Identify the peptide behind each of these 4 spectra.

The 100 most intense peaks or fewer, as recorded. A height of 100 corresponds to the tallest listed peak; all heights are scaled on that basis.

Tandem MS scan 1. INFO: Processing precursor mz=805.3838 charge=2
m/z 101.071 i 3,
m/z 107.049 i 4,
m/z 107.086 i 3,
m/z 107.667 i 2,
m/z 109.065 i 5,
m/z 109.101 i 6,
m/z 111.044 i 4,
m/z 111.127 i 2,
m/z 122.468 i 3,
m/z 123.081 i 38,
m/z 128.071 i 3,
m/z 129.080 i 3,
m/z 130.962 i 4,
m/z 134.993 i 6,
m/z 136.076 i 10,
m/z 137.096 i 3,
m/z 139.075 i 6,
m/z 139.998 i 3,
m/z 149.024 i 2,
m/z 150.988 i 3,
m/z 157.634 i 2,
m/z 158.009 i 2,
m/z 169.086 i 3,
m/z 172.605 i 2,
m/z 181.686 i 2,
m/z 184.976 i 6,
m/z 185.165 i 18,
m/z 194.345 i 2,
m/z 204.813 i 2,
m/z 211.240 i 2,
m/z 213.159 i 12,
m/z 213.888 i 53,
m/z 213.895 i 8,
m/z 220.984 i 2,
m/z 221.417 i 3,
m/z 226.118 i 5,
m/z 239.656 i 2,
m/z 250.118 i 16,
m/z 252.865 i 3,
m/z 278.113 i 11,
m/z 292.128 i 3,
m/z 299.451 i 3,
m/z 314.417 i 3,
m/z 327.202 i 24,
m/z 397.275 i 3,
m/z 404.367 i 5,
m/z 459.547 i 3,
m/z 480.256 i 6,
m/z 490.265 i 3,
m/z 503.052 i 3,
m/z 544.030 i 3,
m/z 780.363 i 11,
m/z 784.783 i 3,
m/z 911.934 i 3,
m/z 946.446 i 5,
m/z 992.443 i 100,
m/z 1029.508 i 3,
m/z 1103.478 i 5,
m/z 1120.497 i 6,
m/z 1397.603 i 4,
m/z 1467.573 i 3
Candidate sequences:
1. VINYQPDGQDAFSR (confidence 0.90)
PTMs: none
Mass error: -0.1 ppm
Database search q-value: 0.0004
Protein's organism: Synechocystis sp.
Neutral mass: 1608.753 Da
Assigned peaks:
immonium Q: 101.07
immonium Y: 136.08
a(2): 185.17
b(2): 213.16
int(QP): 226.12
int(NY-CO): 250.12
int(NY): 278.11
int(YQ): 292.13
b(3): 327.20
y(4): 480.26
b(4): 490.27
y(7): 780.36
y(9): 992.44
y(10)-NH3: 1103.48
y(10): 1120.50
y(12): 1397.60

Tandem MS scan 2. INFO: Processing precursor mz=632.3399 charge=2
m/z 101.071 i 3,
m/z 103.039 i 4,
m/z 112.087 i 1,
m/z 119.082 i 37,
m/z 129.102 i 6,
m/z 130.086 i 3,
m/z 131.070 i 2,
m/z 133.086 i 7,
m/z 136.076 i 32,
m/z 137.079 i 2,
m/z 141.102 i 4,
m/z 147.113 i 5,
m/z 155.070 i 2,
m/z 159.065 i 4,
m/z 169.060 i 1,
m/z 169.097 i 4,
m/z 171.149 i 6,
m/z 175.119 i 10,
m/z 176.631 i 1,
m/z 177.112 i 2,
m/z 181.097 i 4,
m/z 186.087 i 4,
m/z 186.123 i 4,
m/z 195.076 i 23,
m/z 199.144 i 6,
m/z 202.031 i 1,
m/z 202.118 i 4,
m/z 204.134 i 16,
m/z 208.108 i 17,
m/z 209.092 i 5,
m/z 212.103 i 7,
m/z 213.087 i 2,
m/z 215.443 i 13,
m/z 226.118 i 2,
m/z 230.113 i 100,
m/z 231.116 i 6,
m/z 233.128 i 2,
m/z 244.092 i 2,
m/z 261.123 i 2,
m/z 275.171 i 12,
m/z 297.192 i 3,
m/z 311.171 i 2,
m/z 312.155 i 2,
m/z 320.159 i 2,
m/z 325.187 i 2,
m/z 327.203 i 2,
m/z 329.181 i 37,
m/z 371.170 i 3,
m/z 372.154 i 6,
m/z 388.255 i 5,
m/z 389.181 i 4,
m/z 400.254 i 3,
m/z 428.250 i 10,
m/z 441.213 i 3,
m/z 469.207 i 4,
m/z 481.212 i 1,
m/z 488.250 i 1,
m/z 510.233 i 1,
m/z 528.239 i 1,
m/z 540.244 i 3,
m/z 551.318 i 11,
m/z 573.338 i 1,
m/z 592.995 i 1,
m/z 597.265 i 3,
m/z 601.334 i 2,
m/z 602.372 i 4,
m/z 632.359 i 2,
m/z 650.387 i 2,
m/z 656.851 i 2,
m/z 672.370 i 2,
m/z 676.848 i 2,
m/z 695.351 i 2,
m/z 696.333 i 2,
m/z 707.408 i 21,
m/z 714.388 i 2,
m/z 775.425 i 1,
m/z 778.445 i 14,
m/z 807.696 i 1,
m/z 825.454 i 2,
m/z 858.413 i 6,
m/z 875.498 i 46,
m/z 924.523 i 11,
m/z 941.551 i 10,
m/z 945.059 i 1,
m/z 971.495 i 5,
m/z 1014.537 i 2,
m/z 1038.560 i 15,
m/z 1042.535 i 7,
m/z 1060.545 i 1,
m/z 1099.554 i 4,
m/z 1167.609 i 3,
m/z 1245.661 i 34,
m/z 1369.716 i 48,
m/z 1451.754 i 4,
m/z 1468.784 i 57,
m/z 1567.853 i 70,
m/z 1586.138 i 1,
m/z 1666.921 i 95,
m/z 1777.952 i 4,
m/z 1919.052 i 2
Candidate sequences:
1. QPYPAGVYLAGK (confidence 0.99)
PTMs: none
Mass error: -0.5 ppm
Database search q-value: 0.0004
Protein's organism: Synechocystis sp.
Neutral mass: 1262.665 Da
Assigned peaks:
a(1): 101.07
y(1)-H2O: 129.10
y(1)-NH3: 130.09
immonium Y: 136.08
immonium Y+i: 137.08
y(1): 147.11
y(2)-H2O: 186.12
y(2): 204.13
b(2)-H2O: 208.11
b(2)-NH3: 209.09
b(2): 226.12
y(3): 275.17
int(GVY): 320.16
int(PAGV): 325.19
b(3)-H2O: 371.17
b(3)-NH3: 372.15
y(4): 388.26
b(3): 389.18
b(4)-NH3: 469.21
int(PAGVY): 488.25
b(5)-NH3: 540.24
y(5): 551.32
b(6)-NH3: 597.27
int(PAGVYL): 601.33
y(6): 650.39
b(7)-H2O: 695.35
b(7)-NH3: 696.33
y(7): 707.41
y(8): 778.45
b(8)-H2O: 858.41
y(9): 875.50
b(9)-H2O: 971.50
y(10): 1038.56
b(10)-H2O: 1042.54
b(10): 1060.55
b(11)-H2O: 1099.55

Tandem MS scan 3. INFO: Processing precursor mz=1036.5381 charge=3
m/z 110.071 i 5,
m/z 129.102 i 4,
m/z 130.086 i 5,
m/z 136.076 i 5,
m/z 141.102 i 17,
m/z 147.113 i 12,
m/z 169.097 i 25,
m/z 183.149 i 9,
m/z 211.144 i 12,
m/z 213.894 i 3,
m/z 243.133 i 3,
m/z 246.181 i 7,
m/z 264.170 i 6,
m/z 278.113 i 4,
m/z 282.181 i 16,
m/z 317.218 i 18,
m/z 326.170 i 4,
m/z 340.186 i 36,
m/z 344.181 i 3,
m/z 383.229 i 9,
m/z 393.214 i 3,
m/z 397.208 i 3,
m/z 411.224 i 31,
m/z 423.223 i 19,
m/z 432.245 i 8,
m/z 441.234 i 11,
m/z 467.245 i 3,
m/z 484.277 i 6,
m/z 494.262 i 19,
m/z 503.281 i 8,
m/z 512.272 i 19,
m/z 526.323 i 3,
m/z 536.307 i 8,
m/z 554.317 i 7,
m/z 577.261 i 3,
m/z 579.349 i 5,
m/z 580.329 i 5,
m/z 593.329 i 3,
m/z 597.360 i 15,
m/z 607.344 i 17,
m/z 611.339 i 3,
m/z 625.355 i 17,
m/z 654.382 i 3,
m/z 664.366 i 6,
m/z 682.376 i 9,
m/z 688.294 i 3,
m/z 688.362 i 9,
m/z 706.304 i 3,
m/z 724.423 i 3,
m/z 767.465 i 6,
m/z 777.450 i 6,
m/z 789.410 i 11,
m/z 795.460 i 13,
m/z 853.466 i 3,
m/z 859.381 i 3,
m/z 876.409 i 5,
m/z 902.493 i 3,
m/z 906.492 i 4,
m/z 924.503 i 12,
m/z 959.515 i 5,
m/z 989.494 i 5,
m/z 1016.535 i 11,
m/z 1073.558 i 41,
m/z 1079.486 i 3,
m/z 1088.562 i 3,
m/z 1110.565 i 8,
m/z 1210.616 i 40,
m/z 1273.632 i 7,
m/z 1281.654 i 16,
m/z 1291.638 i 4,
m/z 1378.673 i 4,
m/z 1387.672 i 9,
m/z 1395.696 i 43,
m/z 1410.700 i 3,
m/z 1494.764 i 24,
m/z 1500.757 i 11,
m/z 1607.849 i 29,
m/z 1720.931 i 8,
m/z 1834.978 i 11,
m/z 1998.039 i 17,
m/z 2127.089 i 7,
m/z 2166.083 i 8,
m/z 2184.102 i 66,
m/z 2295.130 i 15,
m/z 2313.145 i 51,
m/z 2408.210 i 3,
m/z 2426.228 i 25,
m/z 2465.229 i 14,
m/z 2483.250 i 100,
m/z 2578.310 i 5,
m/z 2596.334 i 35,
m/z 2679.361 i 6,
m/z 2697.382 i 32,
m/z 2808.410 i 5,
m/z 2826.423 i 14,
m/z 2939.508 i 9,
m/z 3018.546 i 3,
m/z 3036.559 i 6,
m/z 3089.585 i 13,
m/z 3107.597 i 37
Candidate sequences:
1. APLETLGLEGEYNILVNAHGGGLTGQADAVK (confidence 0.99)
PTMs: none
Mass error: -0.3 ppm
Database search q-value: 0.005
Protein's organism: Synechocystis sp.
Neutral mass: 3106.592 Da
Assigned peaks:
immonium H: 110.07
y(1)-H2O: 129.10
y(1)-NH3: 130.09
immonium Y: 136.08
a(2): 141.10
y(1): 147.11
b(2): 169.10
int(PL-CO): 183.15
int(PL): 211.14
int(LE): 243.13
y(2): 246.18
b(3)-H2O: 264.17
int(YN): 278.11
b(3): 282.18
y(3): 317.22
int(LET-H2O): 326.17
int(PLE): 340.19
int(LET): 344.18
a(4): 383.23
b(4)-H2O: 393.21
b(4): 411.22
y(4): 432.25
int(PLET): 441.23
a(5): 484.28
b(5)-H2O: 494.26
y(5): 503.28
b(5): 512.27
int(PLETL): 554.32
a(6): 597.36
b(6)-H2O: 607.34
int(PLETLG): 611.34
b(6): 625.36
a(7): 654.38
b(7)-H2O: 664.37
b(7): 682.38
y(7): 688.36
a(8): 767.47
b(8)-H2O: 777.45
y(8): 789.41
b(8): 795.46
y(9): 902.49
b(9)-H2O: 906.49
b(9): 924.50
y(10): 959.52
y(11): 1016.54
y(12): 1073.56
b(11): 1110.57
y(13): 1210.62
b(12): 1273.63
y(14): 1281.65
y(15)-NH3: 1378.67
b(13): 1387.67
y(15): 1395.70
y(16): 1494.76
b(14): 1500.76
y(17): 1607.85
y(18): 1720.93
y(19): 1834.98
y(20): 1998.04
y(21): 2127.09
y(22)-H2O: 2166.08
y(22): 2184.10
y(23)-H2O: 2295.13
y(23): 2313.15
y(24)-H2O: 2408.21
y(24): 2426.23
y(25)-H2O: 2465.23
y(25): 2483.25
y(26)-H2O: 2578.31
y(26): 2596.33
y(27)-H2O: 2679.36
y(27): 2697.38
y(28)-H2O: 2808.41
y(28): 2826.42
y(29): 2939.51
y(30)-H2O: 3018.55
y(30): 3036.56
precursor: 3107.60

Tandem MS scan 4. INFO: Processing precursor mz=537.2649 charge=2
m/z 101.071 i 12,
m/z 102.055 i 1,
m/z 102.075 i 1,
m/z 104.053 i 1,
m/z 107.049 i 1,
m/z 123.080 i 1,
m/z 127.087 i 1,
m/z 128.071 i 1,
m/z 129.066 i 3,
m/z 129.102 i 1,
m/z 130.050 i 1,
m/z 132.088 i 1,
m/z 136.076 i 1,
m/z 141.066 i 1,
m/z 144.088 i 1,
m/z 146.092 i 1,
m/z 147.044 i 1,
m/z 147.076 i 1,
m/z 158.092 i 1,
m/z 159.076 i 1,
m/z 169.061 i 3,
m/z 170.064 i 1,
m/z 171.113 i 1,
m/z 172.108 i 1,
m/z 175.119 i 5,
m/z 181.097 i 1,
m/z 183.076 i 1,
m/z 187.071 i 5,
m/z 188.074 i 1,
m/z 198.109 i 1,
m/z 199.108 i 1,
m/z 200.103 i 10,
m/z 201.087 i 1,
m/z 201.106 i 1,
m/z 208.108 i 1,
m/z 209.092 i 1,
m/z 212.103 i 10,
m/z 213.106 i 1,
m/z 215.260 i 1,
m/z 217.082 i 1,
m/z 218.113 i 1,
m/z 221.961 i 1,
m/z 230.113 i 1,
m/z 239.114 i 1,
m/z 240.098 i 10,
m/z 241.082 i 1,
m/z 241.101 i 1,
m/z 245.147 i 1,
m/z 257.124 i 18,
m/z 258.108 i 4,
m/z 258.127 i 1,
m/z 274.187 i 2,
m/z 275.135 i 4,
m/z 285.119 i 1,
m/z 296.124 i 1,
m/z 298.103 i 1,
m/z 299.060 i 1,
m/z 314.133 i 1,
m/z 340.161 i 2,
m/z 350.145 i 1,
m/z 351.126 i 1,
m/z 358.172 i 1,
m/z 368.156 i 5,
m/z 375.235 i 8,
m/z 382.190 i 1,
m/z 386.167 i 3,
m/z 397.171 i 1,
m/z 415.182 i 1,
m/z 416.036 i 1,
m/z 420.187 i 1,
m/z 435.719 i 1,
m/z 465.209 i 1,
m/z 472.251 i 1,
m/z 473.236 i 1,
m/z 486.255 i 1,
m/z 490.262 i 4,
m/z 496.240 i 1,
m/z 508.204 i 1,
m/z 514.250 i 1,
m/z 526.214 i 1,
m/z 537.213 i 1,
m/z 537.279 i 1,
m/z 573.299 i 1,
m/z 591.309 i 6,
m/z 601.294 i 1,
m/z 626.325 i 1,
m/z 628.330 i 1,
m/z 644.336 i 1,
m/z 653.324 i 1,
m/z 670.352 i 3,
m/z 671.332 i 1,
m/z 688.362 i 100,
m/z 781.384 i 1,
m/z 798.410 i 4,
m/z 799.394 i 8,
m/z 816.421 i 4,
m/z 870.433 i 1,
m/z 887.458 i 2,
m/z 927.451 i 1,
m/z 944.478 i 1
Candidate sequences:
1. EGAQPTDTVR (confidence 0.99)
PTMs: none
Mass error: +0.3 ppm
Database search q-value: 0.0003
Protein's organism: Synechocystis sp.
Neutral mass: 1072.515 Da
Assigned peaks:
immonium Q: 101.07
a(1): 102.06
immonium Q+i: 102.08
int(GA): 129.07
y(1)-NH3: 158.09
a(2): 159.08
b(2)-H2O: 169.06
b(2)-H2O+i: 170.06
int(PT-CO): 171.11
int(AQ-CO): 172.11
y(1): 175.12
int(PT-H2O): 181.10
b(2): 187.07
b(2)+i: 188.07
int(PT): 199.11
int(AQ): 200.10
int(AQ)+i: 201.11
int(TD): 217.08
a(3): 230.11
b(3)-H2O: 240.10
b(3)-H2O+i: 241.10
int(GAQ): 257.12
b(3): 258.11
int(GAQ)+i: 258.13
y(2): 274.19
int(PTD-H2O): 296.12
int(PTD): 314.13
a(4): 358.17
b(4)-H2O: 368.16
y(3): 375.24
b(4): 386.17
int(PTDT): 415.18
y(8)-NH3²⁺: 435.72
b(5)-H2O: 465.21
y(4)-H2O: 472.25
y(4)-NH3: 473.24
y(4): 490.26
int(PTDTV): 514.25
y(5)-H2O: 573.30
y(5): 591.31
y(6)-H2O: 670.35
y(6)-NH3: 671.33
y(6): 688.36
y(7)-H2O: 798.41
y(7)-NH3: 799.39
y(7): 816.42
y(8)-NH3: 870.43
y(8): 887.46
y(9)-NH3: 927.45
y(9): 944.48

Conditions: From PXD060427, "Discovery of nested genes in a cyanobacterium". Taxon: Synechocystis sp. PCC 6803. High-density culture, rhamnose induction 24 h, bead lysis, DDM solubilisation, anti-FLAG M2 co-IP, FLAG peptide elution; Lys-C/trypsin digestion, StageTip cleanup; EASY-nLC 1200 C18 36 min gradient, Q Exactive HF DDA top7 HCD. Protein digestion was performed with trypsin. Measured on Q Exactive HF. Multiply charged fragments may be listed at their singly charged m/z, since the data were charge-deconvoluted.